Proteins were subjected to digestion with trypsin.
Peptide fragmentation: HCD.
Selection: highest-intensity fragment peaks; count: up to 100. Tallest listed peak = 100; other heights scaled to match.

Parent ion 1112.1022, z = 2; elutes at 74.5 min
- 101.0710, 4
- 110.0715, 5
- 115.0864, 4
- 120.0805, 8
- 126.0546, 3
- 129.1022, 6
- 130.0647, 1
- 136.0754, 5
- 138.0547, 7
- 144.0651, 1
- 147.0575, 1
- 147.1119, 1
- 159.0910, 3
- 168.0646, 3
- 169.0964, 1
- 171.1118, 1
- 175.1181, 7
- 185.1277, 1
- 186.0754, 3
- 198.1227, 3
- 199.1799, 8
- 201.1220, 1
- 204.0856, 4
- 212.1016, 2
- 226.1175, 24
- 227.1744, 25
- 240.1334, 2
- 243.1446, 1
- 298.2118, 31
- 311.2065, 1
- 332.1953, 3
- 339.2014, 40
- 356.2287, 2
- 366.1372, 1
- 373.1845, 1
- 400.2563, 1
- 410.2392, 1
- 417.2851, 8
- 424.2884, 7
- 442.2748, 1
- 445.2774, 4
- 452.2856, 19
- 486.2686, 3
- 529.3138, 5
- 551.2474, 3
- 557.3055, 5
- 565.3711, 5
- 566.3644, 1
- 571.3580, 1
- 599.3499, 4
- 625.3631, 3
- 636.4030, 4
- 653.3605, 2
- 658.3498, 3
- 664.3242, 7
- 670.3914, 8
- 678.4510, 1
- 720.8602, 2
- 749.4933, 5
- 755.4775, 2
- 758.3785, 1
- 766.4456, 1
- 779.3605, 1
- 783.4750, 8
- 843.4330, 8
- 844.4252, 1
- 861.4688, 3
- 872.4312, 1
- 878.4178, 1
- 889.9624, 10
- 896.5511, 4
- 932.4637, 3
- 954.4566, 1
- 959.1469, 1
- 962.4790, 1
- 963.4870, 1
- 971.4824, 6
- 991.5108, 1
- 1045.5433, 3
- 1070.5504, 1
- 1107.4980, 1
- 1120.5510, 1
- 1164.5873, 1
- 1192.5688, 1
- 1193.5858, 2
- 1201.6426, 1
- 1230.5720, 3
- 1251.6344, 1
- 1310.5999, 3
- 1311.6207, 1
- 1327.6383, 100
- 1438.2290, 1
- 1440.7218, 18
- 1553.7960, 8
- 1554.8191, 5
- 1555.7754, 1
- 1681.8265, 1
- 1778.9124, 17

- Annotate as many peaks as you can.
  175.12: y1 +R | 442.27: y4 +GPL | 529.31: y5 +S | 658.35: y6 +E | 843.43: y8 +GQ | 971.48: y9 +Q | 1070.55: y10 +V | 1230.57: y11 +C(cam) | 1327.64: y12 +P | 664.32: y12++ | 1440.72: y13 +L | 720.86: y13++ | 1553.80: y14 +L | 1778.91: y16 +PQ | 889.96: y16++ | 963.49: y17++ +F | 227.17: b2 +LL | 298.21: b3 +A | 445.28: b4 +F | 670.39: b6 +PQ | 783.48: b7 +L | 896.55: b8 +L | 954.46: y9-NH3 | 1310.60: y12-NH3 | 653.36: b6-NH3 | 766.45: b7-NH3 | 199.18: a2 | 417.29: a4 | 755.48: a7 | 185.13: int. LA | 198.12: int. PQ-CO | 226.12: int. PQ | 332.20: int. LAF | 339.20: int. PQL | 373.18: int. FPQ | 452.29: int. PQLL | 486.27: int. FPQL | 101.07: imm Q | 120.08: imm F

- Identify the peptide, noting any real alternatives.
  LLAFPQLLPC(cam)VQGQESGPLR (99%)

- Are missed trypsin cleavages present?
  Count: 0.

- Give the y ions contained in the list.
  y1, y4, y5, y6, y8, y9, y10, y11, y12, y13, y14, y16 and y17.

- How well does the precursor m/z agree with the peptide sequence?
  Taking 1112.1014 as the calculated m/z, the error equals +0.8 ppm.

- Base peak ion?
  m/z 1327.6383 is assigned as y12, that is, the last 12 residues (PCVQGQESGPLR), charge 1+.